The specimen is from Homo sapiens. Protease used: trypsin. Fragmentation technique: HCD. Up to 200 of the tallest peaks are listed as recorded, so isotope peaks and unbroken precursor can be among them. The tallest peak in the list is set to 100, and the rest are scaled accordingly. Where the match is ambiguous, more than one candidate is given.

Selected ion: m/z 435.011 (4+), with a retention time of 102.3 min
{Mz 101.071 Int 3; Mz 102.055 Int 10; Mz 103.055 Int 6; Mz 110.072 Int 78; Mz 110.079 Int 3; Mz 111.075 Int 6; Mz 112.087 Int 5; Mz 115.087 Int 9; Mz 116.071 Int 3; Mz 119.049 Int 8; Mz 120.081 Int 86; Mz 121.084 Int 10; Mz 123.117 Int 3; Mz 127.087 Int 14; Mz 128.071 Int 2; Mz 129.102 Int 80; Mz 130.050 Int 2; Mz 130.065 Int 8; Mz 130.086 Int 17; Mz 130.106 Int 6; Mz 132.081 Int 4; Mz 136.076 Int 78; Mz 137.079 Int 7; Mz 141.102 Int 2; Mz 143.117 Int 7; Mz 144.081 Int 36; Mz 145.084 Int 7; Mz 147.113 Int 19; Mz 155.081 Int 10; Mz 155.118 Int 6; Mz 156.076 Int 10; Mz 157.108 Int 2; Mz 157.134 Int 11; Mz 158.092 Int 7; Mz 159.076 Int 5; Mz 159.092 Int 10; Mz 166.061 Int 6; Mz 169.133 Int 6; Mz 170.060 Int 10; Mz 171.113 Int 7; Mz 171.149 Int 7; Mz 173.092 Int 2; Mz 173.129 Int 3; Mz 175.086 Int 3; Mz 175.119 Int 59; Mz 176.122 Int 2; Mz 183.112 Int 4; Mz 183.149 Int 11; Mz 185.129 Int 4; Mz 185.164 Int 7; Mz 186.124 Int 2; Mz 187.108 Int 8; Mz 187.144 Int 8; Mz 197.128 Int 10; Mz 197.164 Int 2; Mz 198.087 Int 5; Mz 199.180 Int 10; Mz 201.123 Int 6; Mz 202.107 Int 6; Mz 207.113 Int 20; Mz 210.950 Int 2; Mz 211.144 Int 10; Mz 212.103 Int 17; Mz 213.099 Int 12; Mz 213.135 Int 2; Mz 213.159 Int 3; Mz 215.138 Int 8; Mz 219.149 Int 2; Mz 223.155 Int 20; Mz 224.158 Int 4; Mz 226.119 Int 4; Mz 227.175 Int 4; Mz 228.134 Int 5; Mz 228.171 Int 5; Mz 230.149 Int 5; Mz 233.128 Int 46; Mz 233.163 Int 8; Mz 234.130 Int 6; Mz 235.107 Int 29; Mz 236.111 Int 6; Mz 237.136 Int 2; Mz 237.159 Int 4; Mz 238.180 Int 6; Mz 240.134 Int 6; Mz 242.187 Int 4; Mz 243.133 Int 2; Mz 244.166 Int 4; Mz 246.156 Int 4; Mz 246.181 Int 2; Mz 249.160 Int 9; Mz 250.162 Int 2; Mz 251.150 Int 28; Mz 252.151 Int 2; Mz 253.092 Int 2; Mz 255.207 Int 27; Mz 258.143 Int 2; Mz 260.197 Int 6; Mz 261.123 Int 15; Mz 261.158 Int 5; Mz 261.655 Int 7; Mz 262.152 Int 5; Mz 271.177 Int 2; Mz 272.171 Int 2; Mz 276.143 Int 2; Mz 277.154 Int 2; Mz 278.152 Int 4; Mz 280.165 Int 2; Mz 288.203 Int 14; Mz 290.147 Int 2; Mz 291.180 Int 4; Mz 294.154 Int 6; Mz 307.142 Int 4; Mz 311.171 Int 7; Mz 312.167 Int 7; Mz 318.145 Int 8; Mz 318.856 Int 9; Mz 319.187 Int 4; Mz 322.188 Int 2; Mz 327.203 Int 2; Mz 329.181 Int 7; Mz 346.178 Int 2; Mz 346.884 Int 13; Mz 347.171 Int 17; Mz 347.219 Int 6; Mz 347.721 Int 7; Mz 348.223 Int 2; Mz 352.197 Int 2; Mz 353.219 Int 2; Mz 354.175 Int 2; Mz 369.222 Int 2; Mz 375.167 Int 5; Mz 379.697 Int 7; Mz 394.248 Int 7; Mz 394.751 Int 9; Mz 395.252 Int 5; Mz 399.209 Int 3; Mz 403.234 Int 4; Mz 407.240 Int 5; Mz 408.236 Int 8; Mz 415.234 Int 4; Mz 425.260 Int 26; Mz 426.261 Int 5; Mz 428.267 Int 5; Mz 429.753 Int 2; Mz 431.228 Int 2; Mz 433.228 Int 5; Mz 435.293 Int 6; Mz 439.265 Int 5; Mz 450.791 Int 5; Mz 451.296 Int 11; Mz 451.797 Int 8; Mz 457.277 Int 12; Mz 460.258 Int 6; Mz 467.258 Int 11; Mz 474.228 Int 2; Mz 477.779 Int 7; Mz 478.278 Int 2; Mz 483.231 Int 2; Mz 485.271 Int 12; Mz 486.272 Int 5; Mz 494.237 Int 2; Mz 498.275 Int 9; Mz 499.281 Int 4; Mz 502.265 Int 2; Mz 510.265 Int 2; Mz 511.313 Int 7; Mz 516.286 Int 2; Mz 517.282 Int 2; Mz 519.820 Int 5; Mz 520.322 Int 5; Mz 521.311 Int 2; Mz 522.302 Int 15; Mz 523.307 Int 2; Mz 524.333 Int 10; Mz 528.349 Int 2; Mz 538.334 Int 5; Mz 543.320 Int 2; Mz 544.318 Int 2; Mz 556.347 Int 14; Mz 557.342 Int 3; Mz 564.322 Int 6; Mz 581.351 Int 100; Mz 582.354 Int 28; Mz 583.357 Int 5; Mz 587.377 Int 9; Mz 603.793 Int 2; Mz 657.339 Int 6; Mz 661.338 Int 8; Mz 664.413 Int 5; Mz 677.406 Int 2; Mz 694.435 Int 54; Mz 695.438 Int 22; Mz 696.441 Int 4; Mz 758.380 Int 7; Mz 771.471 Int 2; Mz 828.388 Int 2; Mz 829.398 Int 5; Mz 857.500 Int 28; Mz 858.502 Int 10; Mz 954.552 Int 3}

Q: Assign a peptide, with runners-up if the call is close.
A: VKLGSALGGPYLGVHLR, very high

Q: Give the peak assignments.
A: immonium H (110.072), immonium H isotope (111.075), immonium R-NH3 (112.087), immonium Y (136.076), immonium Y isotope (137.079), y1-H2O (157.108), y1-NH3 (158.092), y1 (175.119), y1 isotope (176.122), b2-NH3 (211.144), int(GGP) (212.103), y3^2 (213.135), int(LGG) (228.134), b2 (228.171), int(LGS-H2O) (240.134), int(LGS) (258.143), y2-NH3 (271.177), y2 (288.203), y5^2 (291.180), int(GVH) (294.154), int(GPY) (318.145), y8^3 (318.856), y8^3 isotope (319.187), int(LGSA) (329.181), y6^2 (347.721), y6^2 isotope (348.223), int(GGPY) (375.167), int(LGVH) (407.240), y3-NH3 (408.236), y3 (425.260), y3 isotope (426.261), int(GPYL) (431.228), y8^2 (477.779), y8^2 isotope (478.278), b11^2 (522.302), y4 (524.333), a6 (528.349), b6-H2O (538.334), b6 (556.347), y5-NH3 (564.322), y5 (581.351), y5 isotope (582.354), y5 2nd isotope (583.357), y6-NH3 (677.406), y6 (694.435), y6 isotope (695.438), y6 2nd isotope (696.441), y7 (857.500), y7 isotope (858.502), y8 (954.552)

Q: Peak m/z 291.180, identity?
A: The signal at m/z 291.180 is annotated y5^2: the last 5 residues (GVHLR), charge 2+.

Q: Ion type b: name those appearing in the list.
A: b2, b6 and b11.

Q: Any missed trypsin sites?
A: The count is 1, after K2.

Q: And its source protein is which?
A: GDP-fucose protein O-fucosyltransferase 2 (POFUT2, Q9Y2G5), residues 278 to 294.